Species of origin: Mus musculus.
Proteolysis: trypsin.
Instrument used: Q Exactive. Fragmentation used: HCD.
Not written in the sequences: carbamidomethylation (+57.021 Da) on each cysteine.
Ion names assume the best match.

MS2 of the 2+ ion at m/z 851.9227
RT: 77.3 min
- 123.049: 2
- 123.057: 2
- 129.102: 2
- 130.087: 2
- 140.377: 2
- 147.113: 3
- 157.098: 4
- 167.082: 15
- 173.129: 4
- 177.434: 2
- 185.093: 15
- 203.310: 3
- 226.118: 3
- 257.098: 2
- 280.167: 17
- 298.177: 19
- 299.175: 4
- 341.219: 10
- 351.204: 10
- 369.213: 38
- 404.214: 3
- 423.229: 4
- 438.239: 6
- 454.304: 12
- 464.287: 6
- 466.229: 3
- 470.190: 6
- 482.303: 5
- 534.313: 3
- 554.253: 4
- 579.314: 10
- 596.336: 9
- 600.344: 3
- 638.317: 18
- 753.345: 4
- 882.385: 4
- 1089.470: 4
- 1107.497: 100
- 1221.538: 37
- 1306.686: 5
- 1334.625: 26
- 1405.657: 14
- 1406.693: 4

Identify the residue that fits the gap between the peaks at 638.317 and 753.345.
Between the peaks lies a gap of 115.028, matching aspartate (D), for which the residue mass is 115.027.

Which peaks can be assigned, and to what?
147.11 is y1, 423.23 is y3, 638.32 is y5, 753.35 is y6, 882.39 is y7, 1107.50 is y9, 554.25 is y9^2+, 1221.54 is y10, 1334.63 is y11, 1405.66 is y12, 185.09 is b2, 298.18 is b3, 369.21 is b4, 482.30 is b5, 596.34 is b6, 129.10 is y1-H2O, 130.09 is y1-NH3, 167.08 is b2-H2O, 280.17 is b3-H2O, 351.20 is b4-H2O, 464.29 is b5-H2O, 579.31 is b6-NH3, 157.10 is a2, 341.22 is a4, 454.30 is a5, 226.12 is int PQ, 470.19 is int PQED

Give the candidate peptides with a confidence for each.
PSLALNPQEDSQFEK
Confidence: very strong

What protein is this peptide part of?
MKI67 FHA domain-interacting nucleolar phosphoprotein (Nifk, Q91VE6), residues 10 to 24.

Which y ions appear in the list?
y1, y3, y5, y6, y7, y9, y10, y11 and y12.